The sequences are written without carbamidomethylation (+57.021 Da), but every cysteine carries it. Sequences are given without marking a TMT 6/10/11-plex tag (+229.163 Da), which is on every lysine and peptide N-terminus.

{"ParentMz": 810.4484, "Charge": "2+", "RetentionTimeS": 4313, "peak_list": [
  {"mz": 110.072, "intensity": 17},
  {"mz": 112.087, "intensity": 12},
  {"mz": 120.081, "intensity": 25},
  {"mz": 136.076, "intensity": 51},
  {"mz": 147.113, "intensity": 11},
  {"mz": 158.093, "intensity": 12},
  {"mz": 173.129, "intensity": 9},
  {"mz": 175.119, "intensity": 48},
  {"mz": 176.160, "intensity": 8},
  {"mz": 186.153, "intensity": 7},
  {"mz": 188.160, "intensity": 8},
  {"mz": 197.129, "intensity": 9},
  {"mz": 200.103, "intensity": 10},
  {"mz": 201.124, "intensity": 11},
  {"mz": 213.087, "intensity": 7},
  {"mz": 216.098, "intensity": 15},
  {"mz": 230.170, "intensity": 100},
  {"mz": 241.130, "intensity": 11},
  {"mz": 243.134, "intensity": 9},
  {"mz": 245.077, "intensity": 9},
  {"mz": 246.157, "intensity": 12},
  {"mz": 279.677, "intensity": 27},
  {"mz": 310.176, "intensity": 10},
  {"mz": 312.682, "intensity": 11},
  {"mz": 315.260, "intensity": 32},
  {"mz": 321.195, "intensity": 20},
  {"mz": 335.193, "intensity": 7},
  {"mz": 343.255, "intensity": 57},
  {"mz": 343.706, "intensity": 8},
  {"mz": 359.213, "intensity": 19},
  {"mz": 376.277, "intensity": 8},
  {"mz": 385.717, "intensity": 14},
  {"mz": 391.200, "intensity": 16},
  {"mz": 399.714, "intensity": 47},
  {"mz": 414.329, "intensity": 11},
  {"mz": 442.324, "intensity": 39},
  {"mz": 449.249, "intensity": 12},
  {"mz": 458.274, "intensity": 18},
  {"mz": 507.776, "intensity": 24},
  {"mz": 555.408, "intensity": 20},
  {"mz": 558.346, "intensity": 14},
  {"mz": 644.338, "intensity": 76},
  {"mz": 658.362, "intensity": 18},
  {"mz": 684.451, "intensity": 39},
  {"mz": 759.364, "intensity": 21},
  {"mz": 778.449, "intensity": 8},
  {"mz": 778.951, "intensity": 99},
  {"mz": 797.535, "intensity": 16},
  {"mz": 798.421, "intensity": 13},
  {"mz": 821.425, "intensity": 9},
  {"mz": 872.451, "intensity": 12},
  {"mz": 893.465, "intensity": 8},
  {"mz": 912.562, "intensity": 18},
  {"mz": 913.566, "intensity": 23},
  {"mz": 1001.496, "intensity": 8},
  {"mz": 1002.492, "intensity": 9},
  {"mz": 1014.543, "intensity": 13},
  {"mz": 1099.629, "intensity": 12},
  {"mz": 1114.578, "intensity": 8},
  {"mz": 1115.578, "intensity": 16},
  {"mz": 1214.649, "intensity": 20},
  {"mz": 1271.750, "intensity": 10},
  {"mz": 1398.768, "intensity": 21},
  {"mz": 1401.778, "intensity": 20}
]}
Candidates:
1) LVLELDGETVM[+15.9949]R, 99%
Precursor error: +1.2 ppm
Cleavages seen: 7 of 11
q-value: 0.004
From protein: Complex I-49kD (ND-49, Q9V4E0)
Residues: 102-113
Stretches of unproven order: G7-M11
Ions assigned: Imm-R-17 (112.087), y1-17 (158.093), y1 (175.119), intact tag (230.170), a1 (315.260), b1 (343.255), a2 (414.329), b2 (442.324), y4-64 (458.274), b3 (555.408), y6-64 (644.338), b4 (684.451), y7-64 (759.364), prec-64^2+ (778.449), b5 (797.535), y8-64 (872.451), b6 (912.562), y9-64 (1001.496), y9-64 isotope (1002.492), y10-64 (1114.578)

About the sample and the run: The sample comes from Drosophila melanogaster. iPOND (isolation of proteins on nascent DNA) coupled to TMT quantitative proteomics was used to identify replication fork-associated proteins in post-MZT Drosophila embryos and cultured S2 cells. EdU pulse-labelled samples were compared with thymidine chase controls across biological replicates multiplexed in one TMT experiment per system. The proteins underwent trypsin digestion. Fragmentation was done with HCD.